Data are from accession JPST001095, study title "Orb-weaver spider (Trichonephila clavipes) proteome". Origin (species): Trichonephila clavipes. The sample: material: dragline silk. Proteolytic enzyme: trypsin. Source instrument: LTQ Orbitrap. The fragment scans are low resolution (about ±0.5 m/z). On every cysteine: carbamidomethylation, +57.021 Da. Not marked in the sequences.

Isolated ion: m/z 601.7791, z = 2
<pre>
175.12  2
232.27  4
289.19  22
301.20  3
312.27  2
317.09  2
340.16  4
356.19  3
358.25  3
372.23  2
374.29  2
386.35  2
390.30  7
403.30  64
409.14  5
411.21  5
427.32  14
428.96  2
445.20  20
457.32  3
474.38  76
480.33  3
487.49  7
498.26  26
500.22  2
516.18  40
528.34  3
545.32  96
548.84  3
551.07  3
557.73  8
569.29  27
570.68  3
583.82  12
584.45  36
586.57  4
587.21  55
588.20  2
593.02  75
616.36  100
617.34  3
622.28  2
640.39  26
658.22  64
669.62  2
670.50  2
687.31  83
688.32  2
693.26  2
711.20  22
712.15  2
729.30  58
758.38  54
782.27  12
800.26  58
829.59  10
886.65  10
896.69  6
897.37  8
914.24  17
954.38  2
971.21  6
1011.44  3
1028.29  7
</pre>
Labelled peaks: 175.12 y1 +R, 232.27 y2 +G, 289.19 y3 +G, 403.30 y4 +N, 474.38 y5 +A, 545.32 y6 +A, 616.36 y7 +A, 687.31 y8 +A, 758.38 y9 +A, 829.59 y10 +A, 886.65 y11 +G, 317.09 b4, 445.20 b6 +GA, 516.18 b7 +A, 587.21 b8 +A, 658.22 b9 +A, 729.30 b10 +A, 800.26 b11 +A, 457.32 y5-NH3, 528.34 y6-NH3, 356.19 b5-H2O, 498.26 b7-H2O, 569.29 b8-H2O, 640.39 b9-H2O, 711.20 b10-H2O, 782.27 b11-H2O, 897.37 b12-NH3, 954.38 b13-NH3, 1011.44 b14-NH3, 593.02 parent-H2O(2+), 588.20 b8 iso1, 617.34 y7 iso1, 688.32 y8 iso1, 712.15 b10-H2O iso1
Putative peptide: GGDSGAAAAAANGGR
Posterior probability: 0.99
Modified residues: none; Formula: C45H75N19O20; Intensity explained: 85%; Cleavages seen: 11 of 14; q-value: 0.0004; Organism: Trichonephila clavipes